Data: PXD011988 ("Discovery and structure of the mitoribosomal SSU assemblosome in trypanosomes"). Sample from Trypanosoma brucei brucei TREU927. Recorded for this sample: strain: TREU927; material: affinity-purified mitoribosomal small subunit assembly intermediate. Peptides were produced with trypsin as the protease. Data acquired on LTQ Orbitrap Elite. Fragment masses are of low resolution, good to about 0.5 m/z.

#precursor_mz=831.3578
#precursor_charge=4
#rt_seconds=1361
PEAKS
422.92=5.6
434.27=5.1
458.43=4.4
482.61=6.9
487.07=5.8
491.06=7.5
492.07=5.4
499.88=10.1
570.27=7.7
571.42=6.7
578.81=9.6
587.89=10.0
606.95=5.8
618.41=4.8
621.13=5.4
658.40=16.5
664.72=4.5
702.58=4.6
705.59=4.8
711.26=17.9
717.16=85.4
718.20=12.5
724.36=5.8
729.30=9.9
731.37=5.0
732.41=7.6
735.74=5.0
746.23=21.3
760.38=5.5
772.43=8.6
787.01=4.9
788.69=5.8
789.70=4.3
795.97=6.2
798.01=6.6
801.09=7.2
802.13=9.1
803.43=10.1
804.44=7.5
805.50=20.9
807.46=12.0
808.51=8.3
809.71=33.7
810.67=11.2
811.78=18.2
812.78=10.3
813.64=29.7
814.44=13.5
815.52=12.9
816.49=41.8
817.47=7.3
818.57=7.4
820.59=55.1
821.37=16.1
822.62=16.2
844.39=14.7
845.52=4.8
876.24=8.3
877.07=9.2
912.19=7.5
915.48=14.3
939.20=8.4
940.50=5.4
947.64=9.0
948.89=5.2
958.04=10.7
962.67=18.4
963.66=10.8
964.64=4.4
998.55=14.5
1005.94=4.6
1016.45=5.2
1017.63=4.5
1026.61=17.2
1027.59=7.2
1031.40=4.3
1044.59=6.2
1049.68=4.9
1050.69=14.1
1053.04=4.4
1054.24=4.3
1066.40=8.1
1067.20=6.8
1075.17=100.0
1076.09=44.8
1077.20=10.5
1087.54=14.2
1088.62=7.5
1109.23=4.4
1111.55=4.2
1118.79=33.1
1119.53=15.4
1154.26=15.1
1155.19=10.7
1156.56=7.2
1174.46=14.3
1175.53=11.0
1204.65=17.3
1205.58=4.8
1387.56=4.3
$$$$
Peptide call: RSENANGDATASPGATAGENPASSGDWASHMQR plus a sodium ion in place of a proton (+21.982 Da), site not determined
Confidence: 90%
From protein: Uncharacterized protein (30M24.380, Q586P5)
Protein's organism: Trypanosoma brucei
Observed mass: 3321.402 Da
Peak labels: {"434.27": "y3", "658.40": "y5", "772.43": "y14^2", "962.67": "y18^2", "1026.61": "y20^2", "717.16": "y21^3", "1154.26": "y23^2", "844.39": "b8", "1016.45": "b10", "947.64": "b20^2", "587.89": "b12^2 or y10^2", "729.30": "y6 or b7", "915.48": "y7 or b9", "1075.17": "y21^2 or b23^2", "1087.54": "y9 or b11", "1118.79": "y22^2 or b24^2", "1174.46": "y10 or b12", "1204.65": "y24^2 or b26^2", "845.52": "b8+i"}